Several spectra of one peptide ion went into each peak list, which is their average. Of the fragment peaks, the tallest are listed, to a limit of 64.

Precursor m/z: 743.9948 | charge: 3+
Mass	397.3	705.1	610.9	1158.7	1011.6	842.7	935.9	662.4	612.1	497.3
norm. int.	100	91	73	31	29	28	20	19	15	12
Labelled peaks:
- 397.3: y3
- 610.9: y10++
Putative peptide: NYINNDLYSNS[Phospho]NELVYSK
Posterior probability: 0.20
Next best: NYINNDLYS[Phospho]NSNELVYSK (confidence 0.20); NYINNDLYSNSNELVYS[Phospho]K (confidence 0.05)
Localization is not certain.

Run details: Taxonomy: Plasmodium falciparum. The peptide ions were fragmented by CID. Expect fragment mass errors of up to 0.5 m/z.